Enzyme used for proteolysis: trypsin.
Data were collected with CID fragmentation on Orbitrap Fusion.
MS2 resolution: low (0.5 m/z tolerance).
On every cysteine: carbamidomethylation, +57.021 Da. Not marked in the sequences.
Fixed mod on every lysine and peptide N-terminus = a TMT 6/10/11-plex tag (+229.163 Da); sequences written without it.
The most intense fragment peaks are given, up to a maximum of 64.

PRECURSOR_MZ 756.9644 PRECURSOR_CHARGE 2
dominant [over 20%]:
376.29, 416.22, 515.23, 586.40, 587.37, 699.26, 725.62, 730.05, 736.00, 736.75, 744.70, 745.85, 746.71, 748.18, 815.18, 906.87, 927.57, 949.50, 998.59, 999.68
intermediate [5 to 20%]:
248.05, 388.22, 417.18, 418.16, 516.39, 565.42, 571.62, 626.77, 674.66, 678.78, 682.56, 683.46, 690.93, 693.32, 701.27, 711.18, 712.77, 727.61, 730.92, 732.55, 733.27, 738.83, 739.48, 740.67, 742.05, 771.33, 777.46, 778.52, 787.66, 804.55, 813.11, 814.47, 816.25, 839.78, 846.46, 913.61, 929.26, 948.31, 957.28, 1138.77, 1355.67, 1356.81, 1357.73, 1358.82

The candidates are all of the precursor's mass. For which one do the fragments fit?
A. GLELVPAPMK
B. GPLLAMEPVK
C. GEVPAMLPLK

C fits best. Matched b and y ions by option: 1 for A, 4 for B and 9 for C.

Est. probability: 99%
Peak assignments: 376.29 [y1]; 586.40 [y3]; 998.59 [y7]; 416.22 [b2]; 515.23 [b3]; 683.46 [b5]; 814.47 [b6]; 927.57 [b7]; 388.22 [a2]; 748.18 [precursor-H2O 2+]; 417.18 [b2 isotope]; 516.39 [b3 isotope]; 587.37 [y3 isotope]; 999.68 [y7 isotope]